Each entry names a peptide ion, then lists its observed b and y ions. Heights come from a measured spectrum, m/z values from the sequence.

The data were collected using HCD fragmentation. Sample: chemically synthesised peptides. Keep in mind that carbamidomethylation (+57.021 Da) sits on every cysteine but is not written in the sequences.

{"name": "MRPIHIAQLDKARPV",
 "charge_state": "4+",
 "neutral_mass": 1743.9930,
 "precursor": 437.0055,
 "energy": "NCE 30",
 "peakList": [[118.086, 16, "y1"], [186.124, 5, "y3^2"], [215.139, 21, "y2"], [285.690, 21, "y5^2"], [288.149, 9, "b2"], [318.176, 74, "b5^2"], [343.203, 9, "y6^2"], [371.240, 16, "y3"], [374.718, 23, "b6^2"], [399.745, 9, "y7^2"], [410.237, 37, "b7^2"], [416.579, 16, "y11^3"], [442.277, 100, "y4"], [463.775, 19, "y8^2"], [474.266, 58, "b8^2"], [486.624, 5, "y13^3"], [498.286, 58, "b4"], [499.293, 79, "y9^2"], [530.808, 7, "b9^2"], [555.835, 67, "y10^2"], [570.372, 40, "y5"], [588.321, 26, "b10^2"], [624.365, 12, "y11^2"], [635.345, 56, "b5"], [685.399, 40, "y6"], [748.429, 7, "b6"], [798.483, 21, "y7"], [819.466, 7, "b7"], [926.542, 5, "y8"], [997.579, 9, "y9"]]}

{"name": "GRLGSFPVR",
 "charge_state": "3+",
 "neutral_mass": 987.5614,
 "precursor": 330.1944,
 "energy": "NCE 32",
 "peakList": [[175.119, 56, "y1"], [186.124, 21, "y3^2"], [214.130, 11, "b2"], [274.187, 35, "y2"], [327.214, 3, "b3"], [371.240, 100, "y3"], [384.235, 10, "b4"], [471.267, 33, "b5"], [518.309, 3, "y4"], [618.336, 2, "b6"]]}

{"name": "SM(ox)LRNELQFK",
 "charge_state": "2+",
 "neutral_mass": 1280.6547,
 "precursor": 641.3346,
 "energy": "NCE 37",
 "peakList": [[147.113, 84, "y1"], [235.075, 15, "b2"], [294.181, 100, "y2"], [309.655, 3, "b5^2"], [348.159, 1, "b3"], [374.176, 24, "b6^2"], [389.708, 3, "y6^2"], [422.240, 10, "y3"], [430.718, 5, "b7^2"], [504.260, 6, "b4"], [524.301, 4, "y8^2"], [535.324, 10, "y4"], [618.303, 7, "b5"], [664.366, 3, "y5"], [747.345, 83, "b6"], [778.409, 8, "y6"], [860.429, 52, "b7"], [934.510, 3, "y7"], [988.488, 41, "b8"], [1047.595, 4, "y8"], [1135.556, 4, "b9"]]}

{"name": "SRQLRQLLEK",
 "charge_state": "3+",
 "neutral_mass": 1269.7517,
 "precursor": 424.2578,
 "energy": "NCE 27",
 "peakList": [[147.113, 20, "y1"], [244.140, 1, "b2"], [276.155, 3, "y2"], [321.196, 3, "b5^2"], [372.199, 1, "b3"], [385.225, 7, "b6^2"], [389.239, 2, "y3"], [441.767, 23, "b7^2"], [450.287, 1, "y7^2"], [498.309, 41, "b8^2"], [514.317, 2, "y8^2"], [562.830, 100, "b9^2"]]}

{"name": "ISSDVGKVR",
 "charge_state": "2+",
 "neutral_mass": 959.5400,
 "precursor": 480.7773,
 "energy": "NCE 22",
 "peakList": [[175.119, 9, "y1"], [201.123, 37, "b2"], [274.187, 6, "y2"], [279.690, 2, "y5^2"], [380.719, 73, "y7^2"], [402.282, 2, "y3"], [403.182, 16, "b4"], [424.235, 100, "y8^2"], [459.304, 40, "y4"], [502.251, 8, "b5"], [558.372, 22, "y5"], [673.399, 13, "y6"], [687.367, 2, "b7"], [760.431, 76, "y7"], [786.436, 3, "b8"], [847.463, 48, "y8"]]}

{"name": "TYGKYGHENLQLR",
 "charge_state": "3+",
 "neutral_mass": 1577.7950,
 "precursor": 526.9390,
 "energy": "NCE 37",
 "peakList": [[175.119, 31, "y1"], [265.118, 15, "b2"], [288.203, 13, "y2"], [322.140, 1, "b3"], [404.193, 4, "b7^2"], [416.262, 26, "y3"], [450.235, 1, "b4"], [455.249, 59, "y7^2"], [483.759, 31, "y8^2"], [525.736, 1, "b9^2"], [529.346, 29, "y4"], [565.291, 51, "y9^2"], [629.339, 21, "y10^2"], [643.389, 75, "y5"], [657.849, 100, "y11^2"], [739.381, 20, "y12^2"], [772.431, 95, "y6"], [807.378, 4, "b7"], [909.490, 36, "y7"], [966.512, 85, "y8"], [1129.575, 48, "y9"]]}

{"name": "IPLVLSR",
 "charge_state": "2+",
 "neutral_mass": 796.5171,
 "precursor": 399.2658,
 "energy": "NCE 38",
 "peakList": [[175.119, 22, "y1"], [211.144, 43, "b2"], [262.151, 9, "y2"], [342.724, 10, "y6^2"], [375.235, 32, "y3"], [423.297, 2, "b4"], [474.303, 100, "y4"], [587.388, 91, "y5"], [684.440, 32, "y6"]]}

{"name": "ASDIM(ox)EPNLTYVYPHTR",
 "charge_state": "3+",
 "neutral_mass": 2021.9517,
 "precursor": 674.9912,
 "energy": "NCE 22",
 "peakList": [[159.076, 11, "b2"], [175.119, 4, "y1"], [207.116, 1, "y3^2"], [255.643, 13, "y4^2"], [274.103, 40, "b3"], [276.167, 3, "y2"], [337.174, 15, "y5^2"], [386.709, 7, "y6^2"], [387.187, 25, "b4"], [413.226, 2, "y3"], [468.240, 15, "y7^2"], [510.278, 73, "y4"], [518.764, 10, "y8^2"], [534.223, 19, "b5"], [575.306, 3, "y9^2"], [632.328, 2, "y10^2"], [663.265, 23, "b6"], [673.342, 61, "y5"], [680.854, 96, "y11^2"], [745.375, 44, "y12^2"], [772.410, 32, "y6"], [818.893, 100, "y13^2"], [874.361, 9, "b8"], [875.435, 13, "y14^2"], [924.927, 1, "b16^2"], [932.949, 15, "y15^2"], [935.473, 29, "y7"], [976.465, 2, "y16^2"], [987.445, 6, "b9"], [1036.521, 13, "y8"], [1088.493, 7, "b10"], [1149.605, 2, "y9"], [1251.556, 6, "b11"], [1350.625, 5, "b12"], [1360.701, 3, "y11"], [1513.688, 1, "b13"]]}

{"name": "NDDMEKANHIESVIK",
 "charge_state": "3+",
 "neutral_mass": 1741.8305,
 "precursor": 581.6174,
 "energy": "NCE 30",
 "peakList": [[147.113, 61, "y1"], [230.077, 59, "b2"], [260.197, 33, "y2"], [345.104, 30, "b3"], [359.265, 5, "y3"], [413.245, 21, "y7^2"], [446.297, 19, "y4"], [470.267, 12, "y8^2"], [476.145, 4, "b4"], [505.785, 32, "y9^2"], [528.214, 24, "b9^2"], [569.833, 37, "y10^2"], [575.340, 51, "y5"], [584.756, 9, "b10^2"], [605.187, 5, "b5"], [634.354, 42, "y11^2"], [649.278, 16, "b11^2"], [688.424, 37, "y6"], [692.794, 23, "b12^2"], [699.874, 57, "y12^2"], [742.328, 9, "b13^2"], [757.388, 100, "y13^2"], [798.870, 4, "b14^2"], [804.319, 4, "b7"], [814.901, 61, "y14^2"], [825.483, 12, "y7"], [918.362, 6, "b8"], [939.526, 12, "y8"], [1010.563, 19, "y9"], [1055.421, 8, "b9"], [1138.658, 2, "y10"]]}

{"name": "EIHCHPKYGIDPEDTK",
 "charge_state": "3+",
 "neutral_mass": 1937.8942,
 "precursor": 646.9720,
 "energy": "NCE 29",
 "peakList": [[147.113, 18, "y1"], [243.134, 4, "b2"], [248.160, 63, "y2"], [295.145, 3, "y5^2"], [363.187, 11, "y3"], [380.193, 11, "b3"], [451.719, 7, "b7^2"], [540.224, 9, "b4"], [583.290, 5, "y10^2"], [589.283, 100, "y5"], [618.303, 10, "b10^2"], [631.817, 28, "y11^2"], [675.817, 24, "b11^2"], [677.282, 13, "b5"], [700.346, 5, "y12^2"], [704.310, 14, "y6"], [780.362, 27, "y13^2"], [788.864, 4, "b13^2"], [817.394, 9, "y7"], [846.378, 16, "b14^2"], [848.891, 28, "y14^2"], [874.415, 22, "y8"], [1037.479, 33, "y9"], [1262.626, 8, "y11"]]}

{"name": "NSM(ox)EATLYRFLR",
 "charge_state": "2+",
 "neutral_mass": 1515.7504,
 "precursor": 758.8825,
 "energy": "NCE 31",
 "peakList": [[175.119, 100, "y1"], [202.082, 19, "b2"], [288.203, 5, "y2"], [349.118, 8, "b3"], [434.264, 9, "y6^2"], [435.271, 19, "y3"], [478.160, 4, "b4"], [520.306, 67, "y8^2"], [584.827, 15, "y9^2"], [591.373, 6, "y4"], [658.345, 5, "y10^2"], [701.861, 6, "y11^2"], [754.436, 6, "y5"], [867.520, 4, "y6"], [968.568, 6, "y7"], [1039.605, 6, "y8"], [1082.494, 4, "b9"], [1168.647, 5, "y9"], [1342.646, 15, "b11"]]}